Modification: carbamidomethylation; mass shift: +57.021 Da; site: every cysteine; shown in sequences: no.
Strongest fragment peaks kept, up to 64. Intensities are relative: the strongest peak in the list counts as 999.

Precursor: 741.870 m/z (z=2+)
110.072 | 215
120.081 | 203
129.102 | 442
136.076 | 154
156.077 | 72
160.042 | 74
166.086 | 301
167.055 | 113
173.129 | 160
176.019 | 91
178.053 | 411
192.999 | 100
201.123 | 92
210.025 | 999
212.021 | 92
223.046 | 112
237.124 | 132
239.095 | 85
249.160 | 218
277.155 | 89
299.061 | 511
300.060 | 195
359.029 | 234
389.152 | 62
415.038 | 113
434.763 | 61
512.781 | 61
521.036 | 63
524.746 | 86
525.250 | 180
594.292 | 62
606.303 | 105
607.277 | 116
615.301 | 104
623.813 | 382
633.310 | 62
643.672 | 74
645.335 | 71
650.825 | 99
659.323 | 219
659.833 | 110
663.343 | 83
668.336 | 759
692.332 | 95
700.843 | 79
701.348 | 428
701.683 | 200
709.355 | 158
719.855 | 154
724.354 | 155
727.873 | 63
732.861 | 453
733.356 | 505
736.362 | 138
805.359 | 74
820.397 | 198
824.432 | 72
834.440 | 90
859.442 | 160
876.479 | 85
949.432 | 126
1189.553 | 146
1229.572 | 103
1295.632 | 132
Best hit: IYTREGRPSGEAF
Confidence: 99%
Could also be: n/a
Mods: none; Elemental formula: C65H99N19O21; Calculated monoisotopic mass: 1481.7263 Da; Explained intensity: 34%; Bonds covered: 6 of 12
Assigned peaks:
imm F: 120.081
imm Y: 136.076
y1: 166.086
y2: 237.124
a2: 249.160
b2: 277.155
y6: 607.277
b11-NH3^2+: 615.301
b11^2+: 623.813
b5-H2O: 645.335
b12-NH3^2+: 650.825
b12^2+: 659.323
b5: 663.343
precursor-H2O^2+: 732.861
precursor-NH3^2+: 733.356
y8: 820.397
b7-NH3: 859.442
b7: 876.479
y9: 949.432
y11-NH3: 1189.553
b11-NH3: 1229.572

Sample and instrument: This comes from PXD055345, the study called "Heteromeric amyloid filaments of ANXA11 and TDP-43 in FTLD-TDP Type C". Material from Homo sapiens was analysed. Conditions of this sample: material: prefrontal cortex, sarkosyl-insoluble filament extract; clinical group: FTLD-TDP type C; extract: sarkosyl-insoluble, chymotrypsin digest; fraction: 2. Digestion enzyme: chymotrypsin. These are HCD spectra acquired on Q Exactive Plus.